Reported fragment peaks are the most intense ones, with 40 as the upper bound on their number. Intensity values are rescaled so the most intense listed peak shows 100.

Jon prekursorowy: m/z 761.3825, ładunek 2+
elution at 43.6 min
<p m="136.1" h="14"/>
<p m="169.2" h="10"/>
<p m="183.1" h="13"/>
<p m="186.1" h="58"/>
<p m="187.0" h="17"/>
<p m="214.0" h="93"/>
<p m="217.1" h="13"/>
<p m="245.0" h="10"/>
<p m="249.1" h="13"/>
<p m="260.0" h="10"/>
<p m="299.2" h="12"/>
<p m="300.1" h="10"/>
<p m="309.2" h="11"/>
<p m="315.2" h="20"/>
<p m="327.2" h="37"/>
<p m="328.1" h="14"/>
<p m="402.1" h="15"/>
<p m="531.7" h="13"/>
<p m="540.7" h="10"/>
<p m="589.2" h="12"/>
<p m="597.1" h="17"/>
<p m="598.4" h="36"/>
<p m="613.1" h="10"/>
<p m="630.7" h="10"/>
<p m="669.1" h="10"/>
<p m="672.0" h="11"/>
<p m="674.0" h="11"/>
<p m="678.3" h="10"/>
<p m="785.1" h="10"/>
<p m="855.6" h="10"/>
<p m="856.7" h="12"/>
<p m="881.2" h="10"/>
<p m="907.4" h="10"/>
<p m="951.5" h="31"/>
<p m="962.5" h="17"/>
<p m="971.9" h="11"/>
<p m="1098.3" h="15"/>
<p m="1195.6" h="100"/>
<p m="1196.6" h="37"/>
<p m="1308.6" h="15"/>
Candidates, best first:
1) NVLPFTGDEFSPAK | 0.99
Modified residues: none
Cleavages seen: 7 of 13
Protein match: S-layer domain protein (Ccel_0039, B8I3V0)
Taxon: Ruminiclostridium cellulolyticum
Residues the ladder does not order: N1-V2, T6-D8, E9-F10, P12-K14
Matched peaks:
  186.1 a2
  214.0 b2
  299.2 a3
  309.2 b3-H2O
  315.2 y3
  327.2 b3
  402.1 y4
  540.7 y10-H2O++
  598.4 y11++
  678.3 y6
  951.5 y9
  1098.3 y10
  1195.6 y11
  1196.6 y11 isotope
  1308.6 y12

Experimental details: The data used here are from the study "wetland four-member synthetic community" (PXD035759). Experimental condition: organism: Ruminiclostridium cellulolyticum + Desulfovibrio vulgaris + Methanospirillum hungatei + Methanosaeta concilii; strain: H10 + Hildenborough + JF-1 + GP6; material: cells (quad-culture cell pellet); medium: modified VM medium with 10 g/L cellulose. Proteins were subjected to digestion with trypsin. These are HCD spectra acquired on LTQ Orbitrap Elite. Fragments were measured at unit resolution, so match them within 0.5 m/z.